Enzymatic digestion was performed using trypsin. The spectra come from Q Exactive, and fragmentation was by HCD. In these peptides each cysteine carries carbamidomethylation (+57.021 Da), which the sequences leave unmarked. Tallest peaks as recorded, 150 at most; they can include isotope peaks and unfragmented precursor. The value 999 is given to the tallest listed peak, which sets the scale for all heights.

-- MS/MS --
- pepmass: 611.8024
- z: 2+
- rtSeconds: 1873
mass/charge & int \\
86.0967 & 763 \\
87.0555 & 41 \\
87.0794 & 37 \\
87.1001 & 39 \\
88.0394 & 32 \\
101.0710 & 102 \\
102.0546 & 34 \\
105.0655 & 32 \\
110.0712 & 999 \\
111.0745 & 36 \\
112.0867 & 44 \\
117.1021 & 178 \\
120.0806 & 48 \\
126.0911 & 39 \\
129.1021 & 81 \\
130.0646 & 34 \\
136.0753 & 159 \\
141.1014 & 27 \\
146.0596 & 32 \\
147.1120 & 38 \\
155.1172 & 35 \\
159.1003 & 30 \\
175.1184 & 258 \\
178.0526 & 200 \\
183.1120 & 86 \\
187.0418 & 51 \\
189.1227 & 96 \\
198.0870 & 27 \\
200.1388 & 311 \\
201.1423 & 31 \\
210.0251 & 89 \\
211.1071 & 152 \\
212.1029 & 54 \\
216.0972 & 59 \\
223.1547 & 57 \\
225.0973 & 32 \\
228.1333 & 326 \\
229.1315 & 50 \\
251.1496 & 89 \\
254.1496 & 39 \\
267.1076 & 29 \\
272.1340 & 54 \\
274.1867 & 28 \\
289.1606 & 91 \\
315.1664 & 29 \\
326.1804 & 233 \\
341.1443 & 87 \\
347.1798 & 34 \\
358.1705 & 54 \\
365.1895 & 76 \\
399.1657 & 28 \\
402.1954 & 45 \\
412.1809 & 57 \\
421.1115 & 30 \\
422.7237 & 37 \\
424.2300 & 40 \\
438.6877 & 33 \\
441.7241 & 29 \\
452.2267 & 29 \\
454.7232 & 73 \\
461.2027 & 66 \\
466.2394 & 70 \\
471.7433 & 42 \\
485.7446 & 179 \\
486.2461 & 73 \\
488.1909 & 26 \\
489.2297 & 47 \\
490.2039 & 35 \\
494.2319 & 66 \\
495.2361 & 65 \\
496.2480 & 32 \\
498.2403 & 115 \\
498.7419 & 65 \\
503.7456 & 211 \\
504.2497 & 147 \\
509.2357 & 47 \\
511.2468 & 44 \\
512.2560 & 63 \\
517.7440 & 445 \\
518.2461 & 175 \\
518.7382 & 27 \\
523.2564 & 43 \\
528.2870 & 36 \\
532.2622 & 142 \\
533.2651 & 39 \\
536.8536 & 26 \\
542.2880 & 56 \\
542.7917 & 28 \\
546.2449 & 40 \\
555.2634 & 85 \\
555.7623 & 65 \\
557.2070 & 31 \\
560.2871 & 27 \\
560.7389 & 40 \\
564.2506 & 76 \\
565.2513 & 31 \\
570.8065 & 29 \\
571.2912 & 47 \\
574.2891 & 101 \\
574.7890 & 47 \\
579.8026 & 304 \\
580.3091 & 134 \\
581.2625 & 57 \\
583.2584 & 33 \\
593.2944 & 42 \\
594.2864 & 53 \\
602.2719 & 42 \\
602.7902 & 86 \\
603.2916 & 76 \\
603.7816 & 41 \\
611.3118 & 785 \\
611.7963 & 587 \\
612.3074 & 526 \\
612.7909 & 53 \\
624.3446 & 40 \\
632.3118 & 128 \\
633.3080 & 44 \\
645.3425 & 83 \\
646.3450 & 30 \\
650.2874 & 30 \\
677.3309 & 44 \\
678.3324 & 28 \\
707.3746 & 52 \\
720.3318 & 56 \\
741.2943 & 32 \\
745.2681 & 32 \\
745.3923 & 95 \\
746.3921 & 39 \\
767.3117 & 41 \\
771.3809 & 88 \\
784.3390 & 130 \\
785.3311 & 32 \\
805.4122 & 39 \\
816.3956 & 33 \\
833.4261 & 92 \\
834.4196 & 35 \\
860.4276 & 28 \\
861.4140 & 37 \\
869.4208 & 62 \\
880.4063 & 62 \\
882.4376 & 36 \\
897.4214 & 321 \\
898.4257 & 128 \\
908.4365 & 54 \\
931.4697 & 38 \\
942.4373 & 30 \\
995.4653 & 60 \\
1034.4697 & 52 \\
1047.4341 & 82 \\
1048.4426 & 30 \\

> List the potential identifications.
#1 LNSHM(+15.99)NALHLG (99%)

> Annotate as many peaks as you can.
{"86.0967": "imm L/I", "87.0555": "imm N", "87.1001": "imm L/I isotope", "110.0712": "imm H", "111.0745": "imm H isotope", "189.1227": "y2", "200.1388": "a2", "201.1423": "a2 isotope", "211.1071": "b2-NH3", "223.1547": "int. LH-CO", "225.0973": "int. SH", "228.1333": "b2", "251.1496": "int. LH", "315.1664": "b3", "326.1804": "y3", "422.7237": "y8-CH4SO^2+", "424.2300": "a4", "452.2267": "b4", "454.7232": "y8^2+", "466.2394": "y9-CH4SO^2+", "489.2297": "y9-H2O^2+", "498.2403": "y9^2+", "498.7419": "y9^2+ isotope", "509.2357": "b9-NH3^2+", "517.7440": "b9^2+", "518.2461": "b9^2+ isotope", "555.2634": "y10^2+", "555.7623": "y10^2+ isotope", "574.2891": "b10^2+", "574.7890": "b10^2+ isotope", "579.8026": "p-CH4SO^2+", "580.3091": "p-CH4SO^2+ isotope", "602.7902": "p-H2O^2+", "603.2916": "p-H2O^2+ isotope", "624.3446": "y6", "767.3117": "b7-NH3", "771.3809": "y7", "784.3390": "b7", "833.4261": "b8-CH4SO", "897.4214": "b8", "898.4257": "b8 isotope", "908.4365": "y8", "931.4697": "y9-CH4SO", "995.4653": "y9", "1034.4697": "b9"}

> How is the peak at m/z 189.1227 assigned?
m/z 189.1227 represents y2, namely the last 2 residues (LG), charge 1+.

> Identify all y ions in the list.
y2, y3, y6, y7, y8, y9 and y10.

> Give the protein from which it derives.
Glucose-6-phosphate 1-dehydrogenase (G6PD, P11413), residues 121 to 131.

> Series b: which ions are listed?
b2, b3, b4, b7, b8, b9 and b10.